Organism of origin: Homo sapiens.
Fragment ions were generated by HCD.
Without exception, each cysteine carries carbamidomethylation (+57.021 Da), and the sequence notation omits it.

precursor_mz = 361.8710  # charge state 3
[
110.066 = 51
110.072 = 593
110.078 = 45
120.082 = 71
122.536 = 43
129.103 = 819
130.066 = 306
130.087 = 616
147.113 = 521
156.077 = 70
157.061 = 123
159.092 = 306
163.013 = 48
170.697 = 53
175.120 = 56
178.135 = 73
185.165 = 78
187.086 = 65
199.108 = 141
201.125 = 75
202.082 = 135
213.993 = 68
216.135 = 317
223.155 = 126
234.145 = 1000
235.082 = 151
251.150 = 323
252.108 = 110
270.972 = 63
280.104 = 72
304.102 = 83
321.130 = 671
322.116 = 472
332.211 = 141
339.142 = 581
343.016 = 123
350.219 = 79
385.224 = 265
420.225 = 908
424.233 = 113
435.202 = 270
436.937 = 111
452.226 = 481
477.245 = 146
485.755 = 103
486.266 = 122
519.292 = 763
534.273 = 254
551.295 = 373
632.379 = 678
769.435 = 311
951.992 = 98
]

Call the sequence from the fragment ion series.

For the precursor at m/z 361.8710 in charge state 3+, the neutral mass is 1082.591 Da.

y series read C-terminus first; origin at water plus a proton (19.018):
y1 147.113: +128.095 = K
y2 234.145: +87.032 = S
y3 420.225: +186.080 = W
y4 519.292: +99.067 = V
y5 632.379: +113.087 = L/I
y6 769.435: +137.056 = H
From the final y ion to the whole peptide (MH+): 314.16 = a gap that may be K + W (this step gives no order)

We read the b series from the N-terminus, starting from a proton (1.007):
b2 201.125: +200.118 = a gap that may be L/I + S, or T + V (this step gives no order)
b4 452.226: +251.101 = a gap that may be H + N (this step gives no order)

b 201.125 plus y 769.435 differs from the neutral mass plus two protons by 114.05 = N

So far the sequence reads [200.118 Da]NHLVWSK, with masses in place of the unread parts. Read L as L or I.

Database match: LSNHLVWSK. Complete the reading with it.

- LS: calculated 200.116, observed 200.118
Total: 1082.587 Da calculated, 1082.591 Da from the precursor.

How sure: confident
Marked peaks: 110.072 = imm. H, 129.103 = y1-H2O, 130.087 = y1-NH3, 147.113 = y1, 159.092 = imm. W, 201.125 = b2, 202.082 = int SN, 216.135 = y2-H2O, 223.155 = int HL-CO, 234.145 = y2, 251.150 = int HL, 252.108 = int NH, 321.130 = int SNH-H2O, 339.142 = int SNH, 350.219 = int HLV, 385.224 = y6²⁺, 420.225 = y3, 424.233 = a4, 435.202 = b4-NH3, 452.226 = b4, 477.245 = y8-NH3²⁺, 485.755 = y8²⁺, 519.292 = y4, 632.379 = y5, 769.435 = y6